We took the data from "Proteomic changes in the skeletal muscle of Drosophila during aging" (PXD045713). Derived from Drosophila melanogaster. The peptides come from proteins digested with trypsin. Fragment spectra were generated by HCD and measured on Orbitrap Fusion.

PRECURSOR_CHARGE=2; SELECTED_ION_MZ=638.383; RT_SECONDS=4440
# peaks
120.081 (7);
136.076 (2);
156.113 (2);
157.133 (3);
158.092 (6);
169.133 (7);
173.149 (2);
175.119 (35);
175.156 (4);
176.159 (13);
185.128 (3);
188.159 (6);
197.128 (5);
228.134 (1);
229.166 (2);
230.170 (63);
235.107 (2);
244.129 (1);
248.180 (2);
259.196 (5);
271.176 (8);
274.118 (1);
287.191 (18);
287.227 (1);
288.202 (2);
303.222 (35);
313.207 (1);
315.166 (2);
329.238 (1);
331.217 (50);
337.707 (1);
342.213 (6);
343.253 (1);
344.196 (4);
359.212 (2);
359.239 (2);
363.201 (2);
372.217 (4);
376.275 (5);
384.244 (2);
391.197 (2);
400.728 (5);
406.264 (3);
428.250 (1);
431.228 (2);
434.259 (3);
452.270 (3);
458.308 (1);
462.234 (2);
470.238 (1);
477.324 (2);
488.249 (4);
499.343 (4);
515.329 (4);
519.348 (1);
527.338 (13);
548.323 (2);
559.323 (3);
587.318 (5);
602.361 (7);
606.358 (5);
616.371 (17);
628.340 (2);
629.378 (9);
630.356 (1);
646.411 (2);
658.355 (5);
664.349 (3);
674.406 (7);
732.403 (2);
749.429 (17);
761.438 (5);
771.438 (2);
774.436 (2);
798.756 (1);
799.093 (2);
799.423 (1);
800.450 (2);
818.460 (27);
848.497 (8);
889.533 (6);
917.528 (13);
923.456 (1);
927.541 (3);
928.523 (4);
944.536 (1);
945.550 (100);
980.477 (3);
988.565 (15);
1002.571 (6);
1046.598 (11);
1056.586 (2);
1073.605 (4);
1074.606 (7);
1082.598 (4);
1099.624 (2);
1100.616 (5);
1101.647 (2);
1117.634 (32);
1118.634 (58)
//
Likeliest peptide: (tmt)-TPVFSGVALR, 99%
Molecular formula: C56[13C]4H99N14[15N]O15; Cleavages seen: 9 of 9; Stretches of unproven order: none
Fragment matches:
175.119 y1
288.202 y2
359.239 y3
458.308 y4
515.329 y5
602.361 y6
749.429 y7
848.497 y8
945.550 y9
331.217 b1
527.338 b3
674.406 b4
761.438 b5
818.460 b6
917.528 b7
988.565 b8
1101.647 b9
158.092 y1-NH3
271.176 y2-NH3
342.213 y3-NH3
732.403 y7-NH3
927.541 y9-H2O
928.523 y9-NH3
800.450 b6-H2O
303.222 a1
499.343 a3
646.411 a4
889.533 a7
629.378 prec-H2O 2+
157.133 internal AL-CO
169.133 internal PV-CO
185.128 internal AL
197.128 internal PV
228.134 internal GVA
235.107 internal FS
244.129 internal SGV
315.166 internal SGVA
344.196 internal PVF
391.197 internal VFSG
431.228 internal PVFS
488.249 internal PVFSG
587.318 internal PVFSGV
120.081 Imm-F
230.170 intact tag